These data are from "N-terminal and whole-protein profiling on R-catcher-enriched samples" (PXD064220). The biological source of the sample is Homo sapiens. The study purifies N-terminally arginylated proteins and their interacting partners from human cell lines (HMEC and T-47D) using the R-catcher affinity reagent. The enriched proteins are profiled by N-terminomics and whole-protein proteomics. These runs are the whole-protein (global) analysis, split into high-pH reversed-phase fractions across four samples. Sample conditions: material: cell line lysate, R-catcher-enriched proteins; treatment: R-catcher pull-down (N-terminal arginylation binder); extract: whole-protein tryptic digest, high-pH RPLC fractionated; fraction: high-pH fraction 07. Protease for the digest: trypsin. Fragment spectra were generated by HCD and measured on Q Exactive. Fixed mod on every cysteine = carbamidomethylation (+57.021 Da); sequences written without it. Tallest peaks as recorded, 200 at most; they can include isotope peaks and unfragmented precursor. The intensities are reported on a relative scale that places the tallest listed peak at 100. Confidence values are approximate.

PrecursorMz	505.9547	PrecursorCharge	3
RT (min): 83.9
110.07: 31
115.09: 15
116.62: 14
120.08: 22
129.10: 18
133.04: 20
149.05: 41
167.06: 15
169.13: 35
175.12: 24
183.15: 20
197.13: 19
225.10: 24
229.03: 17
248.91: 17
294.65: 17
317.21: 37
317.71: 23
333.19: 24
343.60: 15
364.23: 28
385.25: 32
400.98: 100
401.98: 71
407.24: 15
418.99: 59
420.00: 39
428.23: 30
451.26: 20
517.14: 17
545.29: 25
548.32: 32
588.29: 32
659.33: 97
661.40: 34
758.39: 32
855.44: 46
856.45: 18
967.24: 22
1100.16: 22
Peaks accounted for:
175.12 y1 +R
385.25 y3 +PI
545.29 y4 +C
659.33 y5 +N
758.39 y6 +V
855.44 y7 +P
428.23 y7^2+
364.23 b3 +LLH
451.26 b4 +S
548.32 b5 +P
661.40 b6 +I
169.13 int PV-CO
197.13 int PV
225.10 int HS
110.07 Imm-H
133.04 Imm-C(cam)
Putative peptide: LLHSPIPVNCPIR
Match confidence: 0.99
Competing matches: none close
Molecular formula: C68H114N20O17S
Theoretical neutral mass: 1514.8392 Da
Explained intensity: 43%
Cleavages seen: 9 of 12
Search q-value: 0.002
Protein's organism: Homo sapiens
Precursor neutral mass: 1514.842 Da
Order not shown by the fragments: L1-H3, P11-I12